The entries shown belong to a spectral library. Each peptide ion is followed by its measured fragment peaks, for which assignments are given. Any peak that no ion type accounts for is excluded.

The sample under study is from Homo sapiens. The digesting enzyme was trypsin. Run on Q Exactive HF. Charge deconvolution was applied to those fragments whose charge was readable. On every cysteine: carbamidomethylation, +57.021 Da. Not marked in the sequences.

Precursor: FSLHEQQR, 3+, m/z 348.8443
```text
101.0714: 1 immonium Q
102.0555: 1 immonium E
110.0717: 20 immonium H
112.0873: 1 immonium R-NH3
120.0811: 100 immonium F
158.0925: 1 y1-NH3
173.1286: 18 int. SL-CO
175.1190: 9 y1
201.1234: 4 int. SL
207.1129: 4 a2
223.1553: 1 int. LH-CO
234.1235: 2 b4-H2O^2
251.1504: 4 int. LH
267.1088: 3 int. HE
303.1776: 2 y2
320.1718: 4 int. SLH-H2O
338.1823: 5 int. SLH
340.6592: 3 y5-NH3^2
431.2363: 9 y3
440.2261: 1 y7-H2O^2
467.2256: 1 int. SLHE
542.2686: 1 y4-H2O
543.2523: 1 y4-NH3
560.2791: 30 y4
680.3099: 1 y5-NH3
697.3376: 90 y5
810.4214: 8 y6
897.4543: 21 y7
```
Probability: 99%

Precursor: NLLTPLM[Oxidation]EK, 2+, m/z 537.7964
```text
102.0554: 3 immonium E
129.1024: 12 y1-H2O
130.0864: 3 y1-NH3
147.1129: 6 y1
187.1442: 3 int. LT-CO
197.1286: 5 int. LT-H2O
199.1805: 5 int. LL-CO
200.1394: 100 a2
215.1390: 9 int. LT
227.1756: 3 int. LL
228.1343: 38 b2
317.1678: 5 y5^2
323.2080: 5 b3-H2O
324.1910: 4 b3-NH3
341.2184: 23 b3
359.1931: 3 y3-CH4SO
423.1906: 10 y3
487.2214: 4 int. PLM[Oxidation]E
569.3293: 22 y5-CH4SO
615.3176: 3 y5-H2O
633.3279: 57 y5
670.3777: 23 y6-CH4SO
716.3658: 4 y6-H2O
734.3758: 45 y6
783.4619: 20 y7-CH4SO
829.4493: 7 y7-H2O
847.4595: 37 y7
```
Probability: 98%

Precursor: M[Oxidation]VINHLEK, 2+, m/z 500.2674
```text
102.0555: 3 immonium E
110.0717: 8 immonium H
129.1024: 24 y1-H2O
130.0865: 16 y1-NH3
147.1129: 26 y1
183.1129: 7 b2-CH4SO
219.1163: 86 a2
247.1113: 20 b2
258.1448: 11 y2-H2O
276.1552: 9 y2
360.1952: 11 b3
365.1933: 16 int. INH
389.2392: 10 y3
478.2770: 7 int. INHL
494.2361: 6 int. NHLE
526.2960: 18 y4
547.2983: 6 b5-CH4SO
611.2972: 7 b5
623.3151: 7 y5-NH3
640.3419: 40 y5
660.3846: 4 b6-CH4SO
724.3808: 3 b6
736.3971: 9 y6-NH3
753.4254: 100 y6
789.4252: 12 b7-CH4SO
852.4943: 18 y7
853.4247: 7 b7
999.5298: 27 precursor
```
Probability: 99%

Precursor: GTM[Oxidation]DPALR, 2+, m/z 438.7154
```text
131.0816: 14 a2
141.0659: 2 b2-H2O
158.0924: 1 y1-NH3
159.0765: 10 b2
175.1190: 11 y1
228.6501: 5 y4^2
249.0901: 1 int. TM[Oxidation]
263.0697: 11 int. M[Oxidation]D
271.1744: 1 y2-NH3
288.1010: 4 b3-H2O
288.2030: 4 y2
306.1119: 2 b3
359.2401: 4 y3
364.1167: 1 int. TM[Oxidation]D
403.1282: 5 b4-H2O
421.1390: 3 b4
456.2932: 100 y4
571.3201: 27 y5
654.3571: 26 y6-CH4SO
701.3281: 2 y6-NH3
718.3557: 31 y6
819.4029: 3 y7
```
Probability: 99%

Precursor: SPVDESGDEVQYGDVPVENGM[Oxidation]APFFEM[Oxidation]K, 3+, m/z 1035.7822
```text
136.0760: 33 immonium Y
147.1131: 6 y1
169.1338: 18 int. PV-CO
197.1287: 13 int. PV
294.1486: 10 y2
326.1714: 14 int. PVE
336.1193: 26 int. YGD
405.1812: 8 y3-H2O
440.2146: 6 int. PVEN
464.1777: 8 int. QYGD
508.2159: 4 y8-NH3^2
528.2311: 4 b5
570.2606: 7 y4
654.2723: 3 b7-H2O
750.3848: 7 y6-CH4SO
787.3098: 8 b8
814.3814: 43 y6
885.4165: 3 y7
898.3441: 5 b9-H2O
916.3546: 28 b9
1015.4235: 19 b10
1089.4768: 9 y9
1125.4713: 9 b11-H2O
1143.4822: 32 b11
1203.5183: 5 y10
1332.5570: 5 y11
1464.6852: 41 y13-CH4SO
1478.5933: 12 b14
1511.6675: 18 y13-NH3
1528.6791: 100 y13
```
Probability: 99%